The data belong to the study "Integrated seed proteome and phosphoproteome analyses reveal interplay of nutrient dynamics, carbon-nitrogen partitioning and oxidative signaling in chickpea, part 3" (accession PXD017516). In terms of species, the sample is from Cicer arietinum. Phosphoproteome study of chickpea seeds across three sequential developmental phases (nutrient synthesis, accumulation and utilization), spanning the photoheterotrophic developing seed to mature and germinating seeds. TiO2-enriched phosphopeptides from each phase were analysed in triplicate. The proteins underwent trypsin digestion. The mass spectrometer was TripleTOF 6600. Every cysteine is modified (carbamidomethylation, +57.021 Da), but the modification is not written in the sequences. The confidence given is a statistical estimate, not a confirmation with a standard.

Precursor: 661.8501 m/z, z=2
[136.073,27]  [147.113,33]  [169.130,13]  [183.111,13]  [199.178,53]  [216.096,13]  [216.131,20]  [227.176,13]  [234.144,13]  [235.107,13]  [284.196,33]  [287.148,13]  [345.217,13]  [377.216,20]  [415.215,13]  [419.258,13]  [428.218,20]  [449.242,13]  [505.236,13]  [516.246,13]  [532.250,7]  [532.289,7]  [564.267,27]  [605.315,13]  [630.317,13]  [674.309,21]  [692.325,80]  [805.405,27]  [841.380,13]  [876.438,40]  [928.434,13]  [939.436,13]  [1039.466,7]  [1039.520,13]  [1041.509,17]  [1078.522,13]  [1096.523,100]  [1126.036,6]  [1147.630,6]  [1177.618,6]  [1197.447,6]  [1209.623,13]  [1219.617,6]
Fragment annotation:
| m/z | ion |
|---|---|
| 147.113 | y1 +K |
| 234.144 | y2 +S |
| 449.242 | y4 +SQ |
| 564.267 | y5 +D |
| 692.325 | y6 +Q |
| 805.405 | y7 +L |
| 876.438 | y8 +A |
| 1039.520 | y9 +Y |
| 1096.523 | y10 +G |
| 1209.623 | y11 +L |
| 605.315 | y11(2+) |
| 227.176 | b2 +IL |
| 284.196 | b3 +G |
| 216.131 | y2-H2O |
| 674.309 | y6-H2O |
| 1078.522 | y10-H2O |
| 199.178 | a2 |
| 216.096 | int SQ |
| 235.107 | int YA |
| 136.073 | imm Y |
Putative peptide: ILGYALQDSQSK, probability 0.99
Mods: none; Molecular formula: C58H95N15O20; Theoretical neutral mass: 1321.6878 Da; Error: -1.6 ppm; Share of listed intensity explained: 69%; Cleavages seen: 10 of 11; Protein match: Serine/threonine-protein phosphatase 6 regulatory subunit 3-like isoform X1 (LOC101510088, A0A1S2XFB2); Residues: 241-252; Stretches of unproven order: S9-Q10